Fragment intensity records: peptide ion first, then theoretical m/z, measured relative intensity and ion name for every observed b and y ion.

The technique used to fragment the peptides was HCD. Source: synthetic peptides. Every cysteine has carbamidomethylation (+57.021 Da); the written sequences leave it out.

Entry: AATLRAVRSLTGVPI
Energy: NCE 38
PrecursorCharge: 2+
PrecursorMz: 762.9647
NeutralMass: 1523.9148
mz: [132.102, 143.081, 229.155, 244.129, 328.223, 420.264, 463.780, 513.314, 520.322, 570.846, 584.352, 584.862, 599.357, 641.404, 648.891, 683.420, 691.928, 697.417, 727.446, 842.509, 941.578, 1012.615, 1197.706]
intensity: [30, 40, 999, 70, 10, 70, 40, 50, 30, 20, 10, 10, 210, 20, 190, 50, 10, 60, 20, 20, 20, 60, 20]
assignment: ["y_1", "b_2", "y_2", "b_3", "y_3", "b_8(2+)", "b_9(2+)", "b_5", "b_10(2+)", "b_11(2+)", "b_6", "y_11(2+)", "b_12(2+)", "y_12(2+)", "b_13(2+)", "b_7", "y_13(2+)", "b_14(2+)", "y_14(2+)", "y_8", "y_9", "y_10", "b_12"]

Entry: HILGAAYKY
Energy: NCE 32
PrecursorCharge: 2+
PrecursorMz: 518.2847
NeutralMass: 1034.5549
mz: [182.081, 251.150, 310.176, 364.234, 421.256, 473.239, 492.293, 563.330, 615.314, 672.335, 726.393, 785.419, 898.503]
intensity: [749, 859, 659, 170, 60, 110, 310, 999, 60, 100, 490, 480, 150]
assignment: ["y_1", "b_2", "y_2", "b_3", "b_4", "y_3", "b_5", "b_6", "y_5", "y_6", "b_7", "y_7", "y_8"]

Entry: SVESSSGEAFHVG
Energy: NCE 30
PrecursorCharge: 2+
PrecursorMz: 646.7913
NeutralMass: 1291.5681
mz: [175.108, 187.108, 312.167, 316.150, 402.188, 403.182, 445.704, 459.235, 530.272, 553.741, 659.315, 716.336, 803.368, 890.400, 977.432, 1106.475]
intensity: [30, 999, 370, 290, 20, 90, 30, 160, 230, 30, 90, 360, 440, 330, 529, 500]
assignment: ["y_2", "b_2", "y_3", "b_3", "y_8(2+)", "b_4", "y_9(2+)", "y_4", "y_5", "y_11(2+)", "y_6", "y_7", "y_8", "y_9", "y_10", "y_11"]